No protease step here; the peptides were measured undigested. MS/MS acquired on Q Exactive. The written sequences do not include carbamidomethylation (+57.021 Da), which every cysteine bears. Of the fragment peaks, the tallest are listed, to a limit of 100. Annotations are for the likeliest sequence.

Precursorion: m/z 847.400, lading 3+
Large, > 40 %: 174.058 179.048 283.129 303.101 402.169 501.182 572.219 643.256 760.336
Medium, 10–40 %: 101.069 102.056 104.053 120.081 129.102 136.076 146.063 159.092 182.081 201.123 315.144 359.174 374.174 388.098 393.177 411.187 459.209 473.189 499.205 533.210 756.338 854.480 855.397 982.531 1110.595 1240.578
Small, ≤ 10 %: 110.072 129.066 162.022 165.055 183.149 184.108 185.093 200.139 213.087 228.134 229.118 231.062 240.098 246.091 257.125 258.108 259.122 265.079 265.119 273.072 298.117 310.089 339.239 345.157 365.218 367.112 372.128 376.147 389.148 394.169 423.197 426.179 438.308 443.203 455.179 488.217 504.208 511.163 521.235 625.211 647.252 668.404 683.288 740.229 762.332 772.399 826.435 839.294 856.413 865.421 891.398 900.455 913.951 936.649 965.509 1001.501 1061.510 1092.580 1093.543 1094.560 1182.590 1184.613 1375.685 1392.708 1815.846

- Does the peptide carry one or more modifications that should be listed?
  Yes, as follows: acetylation on the N-terminus.

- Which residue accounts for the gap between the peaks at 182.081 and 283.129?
  The difference is 101.048, which corresponds to threonine (T), residue mass 101.048.

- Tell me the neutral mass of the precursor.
  Computed: 2539.178 Da. Method: (m/z − 1.00728) × 3.

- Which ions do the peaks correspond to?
    182.081 y1
  283.129 y2
  411.187 y3
  1392.708 y11
  174.058 b1
  303.101 b2
  402.169 b3
  533.210 b4
  647.252 b5
  760.336 b6
  265.119 y2-H2O
  393.177 y3-H2O
  521.235 y4-H2O
  1375.685 y11-NH3
  1061.510 y17-NH3++
  146.063 a1
  374.174 a3
  339.239 internal PIK
  345.157 internal VMN
  359.174 internal MNL
  389.148 internal MEQ
  438.308 internal PIKV
  443.203 internal WQQ
  488.217 internal NLME
  102.056 immonium E
  104.053 immonium M
  136.076 immonium Y
  159.092 immonium W

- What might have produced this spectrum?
  (ac)-MEVMNLMEQPIKVTEWQQTY
How sure: near certain, 99%